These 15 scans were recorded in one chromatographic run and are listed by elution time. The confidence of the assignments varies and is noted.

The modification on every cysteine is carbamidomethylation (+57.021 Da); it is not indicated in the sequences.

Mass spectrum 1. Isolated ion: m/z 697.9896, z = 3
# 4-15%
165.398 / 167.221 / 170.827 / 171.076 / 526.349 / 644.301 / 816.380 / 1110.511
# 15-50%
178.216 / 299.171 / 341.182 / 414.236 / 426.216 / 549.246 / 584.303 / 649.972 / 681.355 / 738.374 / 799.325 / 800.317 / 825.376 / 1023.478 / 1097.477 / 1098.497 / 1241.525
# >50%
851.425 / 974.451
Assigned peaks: internal P(+15.99)G (171.08), y3-H2O (299.17), y7++ (341.18), y4 (414.24), y9++ (426.22), y6 (584.30), y21+++ (649.97), y7 (681.36), y8 (738.37), y18-H2O++ (816.38), y18++ (825.38), y9 (851.43), y21++ (974.45), y11 (1023.48), y12 (1110.51), b14 (1241.53)
Assignment: GSP(+15.99)GKP(+15.99)GPQGSSGDP(+15.99)GPP(+15.99)GPP(+15.99)GK
Confidence: long shot
Neutral mass: 2090.947 Da

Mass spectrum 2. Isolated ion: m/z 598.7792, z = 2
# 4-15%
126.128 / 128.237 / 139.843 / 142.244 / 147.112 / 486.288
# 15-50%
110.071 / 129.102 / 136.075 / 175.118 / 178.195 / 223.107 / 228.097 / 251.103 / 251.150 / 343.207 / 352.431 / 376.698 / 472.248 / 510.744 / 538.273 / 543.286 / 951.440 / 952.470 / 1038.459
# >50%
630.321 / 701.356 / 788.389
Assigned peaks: imm. Y (136.08), y1 (175.12), internal SY-CO (223.11), b3-H2O (228.10), internal SY (251.10), y3 (343.21), y4 (472.25), y10-H2O++ (510.74), y5 (543.29), y6 (630.32), y7 (701.36), y8 (788.39), y9 (951.44)
Assignment: ASSYSASAEPAR
Confidence: near certain
Precursor mass error: -2.6 ppm; Neutral mass: 1195.544 Da; Specificity: one end was not made by the enzyme; Order taken from the database: A1-S3, P10-A11

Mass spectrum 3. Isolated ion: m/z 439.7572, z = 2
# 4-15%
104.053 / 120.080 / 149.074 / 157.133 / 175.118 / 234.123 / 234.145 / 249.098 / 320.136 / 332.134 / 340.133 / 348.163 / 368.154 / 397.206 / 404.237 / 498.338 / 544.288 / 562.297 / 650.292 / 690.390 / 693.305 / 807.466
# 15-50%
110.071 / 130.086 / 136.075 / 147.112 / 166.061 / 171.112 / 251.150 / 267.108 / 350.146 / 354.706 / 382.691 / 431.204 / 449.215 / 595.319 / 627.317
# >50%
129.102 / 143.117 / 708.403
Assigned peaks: imm. H (110.07), y1-H2O (129.10), y1-NH3 (130.09), a2 (143.12), y1 (147.11), b2 (171.11), internal ID(-18.01)H (348.16), y6++ (354.71), y7++ (404.24), internal ID(-18.01)HT (449.22), y5 (595.32), y6-H2O (690.39), y6 (708.40), y7 (807.47)
Assignment: AVID(-18.01)HTIK
Confidence: toss-up
Next best: AVIDHT(-18.01)IK [long shot]
The peaks do not settle the modification site.
Neutral mass: 877.500 Da

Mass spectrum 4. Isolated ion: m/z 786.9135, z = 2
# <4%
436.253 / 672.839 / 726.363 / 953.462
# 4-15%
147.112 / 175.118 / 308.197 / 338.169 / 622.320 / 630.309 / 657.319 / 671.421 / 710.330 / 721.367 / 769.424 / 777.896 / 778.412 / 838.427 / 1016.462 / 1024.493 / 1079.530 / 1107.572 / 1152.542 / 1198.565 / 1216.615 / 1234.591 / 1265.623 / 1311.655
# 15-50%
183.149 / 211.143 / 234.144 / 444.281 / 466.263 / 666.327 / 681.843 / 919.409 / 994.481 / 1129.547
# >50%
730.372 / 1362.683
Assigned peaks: y1 (147.11), a2 (183.15), b2 (211.14), y2 (234.14), b3 (308.20), internal PPLQ (436.25), y4 (444.28), internal PPLQAD (622.32), y12-H2O++ (672.84), y12++ (681.84), y6 (710.33), y13-H2O++ (721.37), y13++ (730.37), y7 (838.43), y8 (953.46), y9 (1024.49), b10 (1129.55), y10 (1152.54), y11 (1265.62), y12 (1362.68)
Assignment: IPPLQADKEDPISK with a sodium ion in place of a proton (+21.982 Da) (unlocalised)
Confidence: very likely
Neutral mass: 1571.812 Da

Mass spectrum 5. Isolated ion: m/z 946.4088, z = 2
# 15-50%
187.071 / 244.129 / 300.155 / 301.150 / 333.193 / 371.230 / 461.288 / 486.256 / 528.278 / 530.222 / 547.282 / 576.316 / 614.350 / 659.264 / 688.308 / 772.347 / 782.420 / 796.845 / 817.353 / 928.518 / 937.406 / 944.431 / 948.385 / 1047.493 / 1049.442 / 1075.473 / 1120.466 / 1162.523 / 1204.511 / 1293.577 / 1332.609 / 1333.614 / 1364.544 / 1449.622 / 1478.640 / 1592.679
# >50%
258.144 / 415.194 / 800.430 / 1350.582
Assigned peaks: y3 (301.15), b3 (415.19), y5 (528.28), b4 (530.22), b5 (659.26), y6 (688.31), b6 (772.35), y7 (817.35), precursor-H2O++ (937.41), b8 (944.43), y8 (948.39), y9 (1049.44), b9 (1075.47), y10 (1120.47), b10 (1204.51), b11 (1364.54)
Assignment: EREDEIATMECINN(-17.03)GK
Confidence: toss-up
Next best: EREDEIATMECIN(-17.03)NGK [long shot]
The peaks do not settle the modification site.
Neutral mass: 1890.803 Da

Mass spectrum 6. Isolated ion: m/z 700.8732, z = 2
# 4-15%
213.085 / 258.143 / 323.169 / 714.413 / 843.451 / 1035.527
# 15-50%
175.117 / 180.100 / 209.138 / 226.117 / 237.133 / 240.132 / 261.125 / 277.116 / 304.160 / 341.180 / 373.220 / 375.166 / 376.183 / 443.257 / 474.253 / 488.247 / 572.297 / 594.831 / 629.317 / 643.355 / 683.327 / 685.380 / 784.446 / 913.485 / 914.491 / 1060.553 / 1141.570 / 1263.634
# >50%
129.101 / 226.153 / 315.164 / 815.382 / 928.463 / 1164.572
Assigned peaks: b2 (213.09), y3 (315.16), b3-H2O (323.17), b3 (341.18), internal PKF (373.22), internal FEV (376.18), y4 (443.26), b4 (488.25), y5 (572.30), y10++ (594.83), y11++ (643.36), y6 (685.38), internal PKFEVI (714.41), y7 (784.45), y8 (913.49), y9 (1060.55)
Assignment: DPKFEVIEKPQA
Confidence: near certain
Precursor mass error: -2.1 ppm; Neutral mass: 1399.732 Da; Specificity: one end was not made by the enzyme; Order taken from the database: P10-A12

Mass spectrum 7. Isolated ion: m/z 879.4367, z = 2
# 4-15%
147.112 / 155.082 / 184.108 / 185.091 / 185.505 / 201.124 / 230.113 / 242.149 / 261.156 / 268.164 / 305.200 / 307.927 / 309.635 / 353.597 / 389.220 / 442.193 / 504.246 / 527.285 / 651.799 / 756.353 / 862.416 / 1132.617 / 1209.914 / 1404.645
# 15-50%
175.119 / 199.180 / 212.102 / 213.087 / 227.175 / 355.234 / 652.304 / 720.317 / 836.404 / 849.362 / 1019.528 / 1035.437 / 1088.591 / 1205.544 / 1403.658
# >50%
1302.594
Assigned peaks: y1 (147.11), internal PG (155.08), a2 (199.18), internal QT-H2O (212.10), b2 (227.18), internal QT (230.11), internal IQ (242.15), y2 (261.16), internal PGL (268.16), b3 (355.23), y3 (389.22), y4 (504.25), y11++ (651.80), y11++ isotope (652.30), y6 (720.32), y7 (849.36), y8 (1035.44), y10 (1205.54), y11 (1302.59), y12 (1403.66)
Assignment: IIQTPGLWESEN(+0.98)QNK
Confidence: very likely
Precursor mass error: -2.5 ppm; Neutral mass: 1756.859 Da; Order taken from the database: G6-L7, S10-E11

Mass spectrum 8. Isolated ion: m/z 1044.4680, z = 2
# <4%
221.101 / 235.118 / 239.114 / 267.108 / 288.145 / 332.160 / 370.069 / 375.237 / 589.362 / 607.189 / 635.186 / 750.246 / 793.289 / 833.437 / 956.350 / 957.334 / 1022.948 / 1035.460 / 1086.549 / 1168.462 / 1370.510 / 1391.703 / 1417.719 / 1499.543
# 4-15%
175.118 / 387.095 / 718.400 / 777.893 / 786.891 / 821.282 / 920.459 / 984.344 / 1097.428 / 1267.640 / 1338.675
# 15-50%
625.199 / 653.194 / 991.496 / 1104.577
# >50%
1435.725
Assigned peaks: y1 (175.12), internal HP (235.12), internal EH-CO (239.11), internal EH (267.11), internal PAY (332.16), b3-NH3 (370.07), y3 (375.24), b3 (387.10), y5 (589.36), a5 (625.20), b5-H2O (635.19), b5 (653.19), y6 (718.40), b6 (750.25), y14-H2O++ (777.89), y14++ (786.89), a7 (793.29), b7 (821.28), y7 (833.44), y8 (920.46), a8 (956.35), b8 (984.34), y9 (991.50), precursor-H2O++ (1035.46), b9 (1097.43), y10 (1104.58), b10 (1168.46), y11 (1267.64), y12 (1338.68), b12 (1370.51), y13-H2O (1417.72), y13 (1435.73), b13 (1499.54)
Assignment: CN(-17.03)EEHPAYLASDEITTVR
Confidence: likely
Neutral mass: 2086.921 Da

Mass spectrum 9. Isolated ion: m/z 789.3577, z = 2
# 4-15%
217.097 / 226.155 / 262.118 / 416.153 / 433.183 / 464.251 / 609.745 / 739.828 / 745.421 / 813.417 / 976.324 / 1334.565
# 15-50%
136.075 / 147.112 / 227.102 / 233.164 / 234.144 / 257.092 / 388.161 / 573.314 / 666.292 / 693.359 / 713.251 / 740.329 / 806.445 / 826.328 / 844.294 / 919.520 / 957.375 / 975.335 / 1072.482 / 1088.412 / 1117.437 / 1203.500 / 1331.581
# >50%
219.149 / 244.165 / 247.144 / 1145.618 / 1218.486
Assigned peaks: y1 (147.11), a2 (219.15), y2-H2O (226.16), y2 (244.17), b2 (247.14), y10++ (609.75), y11++ (666.29), y12++ (739.83), y6 (740.33), b9 (1072.48), y9 (1117.44), b10 (1203.50), y10 (1218.49), y11 (1331.58), b11 (1334.57)
Assignment: VFITDDFHD(-18.01)MMPK
Confidence: likely
Next best: VFITDD(-18.01)FHDMMPK [long shot]; VFITD(-18.01)DFHDMMPK [long shot]
The peaks do not settle the modification site.
Neutral mass: 1576.701 Da

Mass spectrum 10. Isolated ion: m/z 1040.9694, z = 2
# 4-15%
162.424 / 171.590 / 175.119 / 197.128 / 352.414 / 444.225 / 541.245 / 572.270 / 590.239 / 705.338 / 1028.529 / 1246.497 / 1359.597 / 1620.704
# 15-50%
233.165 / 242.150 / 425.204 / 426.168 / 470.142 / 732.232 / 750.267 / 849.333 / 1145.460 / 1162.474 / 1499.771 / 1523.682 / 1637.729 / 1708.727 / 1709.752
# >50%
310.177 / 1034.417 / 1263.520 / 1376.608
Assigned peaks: y1 (175.12), b3 (242.15), b5 (444.23), b6-NH3 (541.25), y5 (590.24), b7 (705.34), y6 (750.27), y7 (849.33), y9 (1034.42), y10-NH3 (1145.46), y10 (1162.47), y11-NH3 (1246.50), y11 (1263.52), y12-NH3 (1359.60), y12 (1376.61), y13 (1523.68), y14-NH3 (1620.70), y14 (1637.73)
Assignment: GALMANFLTQGQVCCN(-17.03)GTR
Confidence: likely
Neutral mass: 2079.924 Da

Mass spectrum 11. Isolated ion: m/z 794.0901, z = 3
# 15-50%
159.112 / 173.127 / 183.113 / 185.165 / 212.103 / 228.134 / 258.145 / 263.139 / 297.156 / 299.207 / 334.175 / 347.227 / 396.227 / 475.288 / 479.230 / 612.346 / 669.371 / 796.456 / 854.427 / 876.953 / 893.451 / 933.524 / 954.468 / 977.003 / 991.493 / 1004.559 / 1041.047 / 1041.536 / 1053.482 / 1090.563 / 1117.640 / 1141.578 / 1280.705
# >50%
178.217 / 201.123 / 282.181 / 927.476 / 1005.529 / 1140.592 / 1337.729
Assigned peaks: a2 (173.13), b2-H2O (183.11), b2 (201.12), internal QV (228.13), internal SVA (258.15), b3-H2O (282.18), internal GYL (334.18), y3 (347.23), y4 (475.29), y5 (612.35), y12++ (669.37), y7 (796.46), y16++ (876.95), y17++ (927.48), y8 (933.52), y18++ (977.00), y9 (1004.56), y19++ (1005.53), y20++ (1041.05), y21++ (1090.56), y10 (1117.64), y11 (1280.71), y12 (1337.73)
Assignment: ISVAGVTS(+27.99)SNVGYLAHAIHQVTK
Confidence: toss-up
Next best: ISVAGVTSS(+27.99)NVGYLAHAIHQVTK [toss-up]
The peaks do not settle the modification site.
Neutral mass: 2379.248 Da

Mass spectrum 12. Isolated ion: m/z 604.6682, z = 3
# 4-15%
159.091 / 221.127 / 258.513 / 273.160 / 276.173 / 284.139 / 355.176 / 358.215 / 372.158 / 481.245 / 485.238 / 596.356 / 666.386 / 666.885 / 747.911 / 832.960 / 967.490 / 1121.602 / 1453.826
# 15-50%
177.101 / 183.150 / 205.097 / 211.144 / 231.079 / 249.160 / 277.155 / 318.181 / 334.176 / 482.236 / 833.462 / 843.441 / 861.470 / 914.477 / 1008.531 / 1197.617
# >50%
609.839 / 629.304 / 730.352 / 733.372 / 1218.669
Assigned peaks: a2 (177.10), internal LP-CO (183.15), b2 (205.10), internal LP (211.14), internal LY-CO (249.16), internal LY (277.16), b3 (318.18), internal GLY (334.18), internal PLF (358.22), b4 (481.25), y11++ (609.84), y12++ (666.39), y12++ isotope (666.89), y7 (733.37), y13++ (747.91), y15++ (832.96), y15++ isotope (833.46), y8 (861.47), y9 (1008.53), y10 (1121.60), y11 (1218.67)
Assignment: FGLYLPLFKPSVSTS(+27.99)K
Confidence: long shot
Next best: FGLYLPLFKPS(+27.99)VSTSK [long shot]; FGLYLPLFKPSVS(+27.99)TSK [long shot]; FGLYLPLFKPSVST(+27.99)SK [long shot]
The peaks do not settle the modification site.
Neutral mass: 1810.983 Da

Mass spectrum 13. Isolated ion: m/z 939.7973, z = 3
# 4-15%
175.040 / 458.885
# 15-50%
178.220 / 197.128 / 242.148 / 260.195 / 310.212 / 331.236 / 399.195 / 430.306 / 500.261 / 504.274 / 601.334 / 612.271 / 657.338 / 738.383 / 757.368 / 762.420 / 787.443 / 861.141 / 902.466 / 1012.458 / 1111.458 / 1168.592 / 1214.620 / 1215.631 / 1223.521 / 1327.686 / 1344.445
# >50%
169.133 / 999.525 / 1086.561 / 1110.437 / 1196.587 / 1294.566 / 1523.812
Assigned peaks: internal PV-CO (169.13), internal PV (197.13), internal LQ (242.15), y2 (260.20), internal PVL (310.21), y3 (331.24), b7-H3PO4++ (399.20), y4 (430.31), y9++ (500.26), b10++ (612.27), y14++ (762.42), y7 (787.44), y8 (902.47), y9 (999.53), b9-H3PO4 (1012.46), y10 (1086.56), b9 (1110.44), b11-H3PO4 (1196.59), y11 (1214.62), y11 isotope (1215.63), b10 (1223.52), b11 (1294.57), y12 (1327.69), y14 (1523.81)
Assignment: S(+79.97)VDRLDETNLAPVLQSPDGNWVALK
Confidence: likely
Next best: SVDRLDET(+79.97)NLAPVLQSPDGNWVALK [long shot]
The peaks do not settle the modification site.
Neutral mass: 2816.370 Da

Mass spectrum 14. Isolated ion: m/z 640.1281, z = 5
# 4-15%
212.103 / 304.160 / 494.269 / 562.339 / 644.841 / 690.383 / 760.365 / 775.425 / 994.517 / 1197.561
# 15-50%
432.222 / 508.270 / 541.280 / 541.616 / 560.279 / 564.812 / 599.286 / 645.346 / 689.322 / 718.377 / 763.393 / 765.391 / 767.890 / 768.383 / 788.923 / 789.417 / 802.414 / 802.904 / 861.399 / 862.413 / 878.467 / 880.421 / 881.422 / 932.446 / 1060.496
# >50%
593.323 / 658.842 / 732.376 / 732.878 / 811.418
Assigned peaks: nothing assigned
Assignment: no reliable match
Neutral mass: 3195.604 Da

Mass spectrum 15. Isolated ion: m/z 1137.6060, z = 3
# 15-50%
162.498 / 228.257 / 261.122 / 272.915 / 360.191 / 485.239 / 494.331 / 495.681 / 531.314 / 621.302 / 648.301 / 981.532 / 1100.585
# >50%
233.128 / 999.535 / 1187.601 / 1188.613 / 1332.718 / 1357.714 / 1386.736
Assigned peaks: nothing assigned
Assignment: no confident match
Neutral mass: 3409.796 Da

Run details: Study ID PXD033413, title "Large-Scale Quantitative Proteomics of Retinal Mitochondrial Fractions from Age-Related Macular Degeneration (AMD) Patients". Sample origin: Homo sapiens. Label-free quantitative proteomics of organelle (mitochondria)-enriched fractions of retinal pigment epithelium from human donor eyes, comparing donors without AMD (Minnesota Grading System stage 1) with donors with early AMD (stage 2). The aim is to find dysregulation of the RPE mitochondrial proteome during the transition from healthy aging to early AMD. Sample conditions: material: retinal pigment epithelium, organelle-enriched fraction; clinical group: no AMD (Minnesota Grading System stage 1). Cleaved with trypsin. Acquired on Orbitrap Fusion Lumos.